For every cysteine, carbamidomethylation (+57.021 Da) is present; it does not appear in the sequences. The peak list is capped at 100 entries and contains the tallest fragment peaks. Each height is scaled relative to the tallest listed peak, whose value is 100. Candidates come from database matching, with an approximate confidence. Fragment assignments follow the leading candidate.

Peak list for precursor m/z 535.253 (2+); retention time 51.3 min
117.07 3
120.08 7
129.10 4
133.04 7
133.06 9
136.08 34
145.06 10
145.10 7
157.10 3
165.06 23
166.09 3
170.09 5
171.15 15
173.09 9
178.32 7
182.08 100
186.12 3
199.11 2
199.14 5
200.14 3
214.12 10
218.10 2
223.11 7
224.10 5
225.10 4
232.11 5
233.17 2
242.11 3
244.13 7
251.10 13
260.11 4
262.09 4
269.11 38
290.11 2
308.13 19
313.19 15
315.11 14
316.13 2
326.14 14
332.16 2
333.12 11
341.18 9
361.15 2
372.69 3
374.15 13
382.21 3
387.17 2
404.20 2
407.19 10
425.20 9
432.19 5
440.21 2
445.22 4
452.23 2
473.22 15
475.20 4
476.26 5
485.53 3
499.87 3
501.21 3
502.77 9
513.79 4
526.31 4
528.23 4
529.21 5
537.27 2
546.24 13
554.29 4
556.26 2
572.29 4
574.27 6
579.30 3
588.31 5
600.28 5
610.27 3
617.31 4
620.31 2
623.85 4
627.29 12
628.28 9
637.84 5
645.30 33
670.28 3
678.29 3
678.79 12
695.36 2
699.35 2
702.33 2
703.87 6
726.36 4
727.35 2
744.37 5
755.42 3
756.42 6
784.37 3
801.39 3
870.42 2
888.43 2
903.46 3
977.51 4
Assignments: 182.08 is y(1) | 269.11 is y(2) | 136.08 is imm Y | 645.30 is b(6) | 308.13 is y(3)-H2O | 313.19 is internal VNV | 473.22 is internal CVNV | 171.15 is internal VV-CO | 326.14 is y(3) | 315.11 is b(3)-H2O | 374.15 is internal CVN | 251.10 is y(2)-H2O | 546.24 is b(5) | 627.29 is b(6)-H2O | 333.12 is b(3) | 407.19 is y(4)-H2O | 145.06 is internal GS | 214.12 is internal VN | 425.20 is y(4) | 173.09 is b(2) | 628.28 is b(6)-NH3 | 133.04 is imm C(cam) | 145.10 is a(2) | 244.13 is internal VGS | 432.19 is b(4) | 199.14 is internal VV | 744.37 is b(7) | 529.21 is b(5)-NH3 | 232.11 is internal CV-CO | 129.10 is internal VG-CO | 726.36 is b(7)-H2O | 528.23 is b(5)-H2O | 260.11 is internal CV | 617.31 is a(6) | 262.09 is internal TC | 475.20 is internal TCVN | 117.07 is internal GS-CO | 186.12 is internal VN-CO | 801.39 is b(8) | 157.10 is internal VG | 784.37 is b(8)-NH3 | 727.35 is b(7)-NH3 | 404.20 is a(4) | 361.15 is internal TCV | 620.31 is y(6)-H2O | 870.42 is b(9)-H2O | 888.43 is b(9)
Putative IDs: {"ATCVNVVGSY": "99%"}
PTMs: only the fixed ones
Molecular formula: C45H72N12O16S
Intensity explained: 69%
Bond coverage: 8 of 9
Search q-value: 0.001
From protein: Uromodulin (UMOD, P07911)
Protein's organism: Homo sapiens
Observed mass: 1068.491 Da

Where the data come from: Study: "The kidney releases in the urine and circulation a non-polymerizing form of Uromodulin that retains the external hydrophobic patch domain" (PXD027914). The sample is from Homo sapiens. Sample details: method: Orbitrap Fusion Lumos, chymotrypsin digest, EThcD. The protease here was chymotrypsin. Method used for fragmentation: HCD.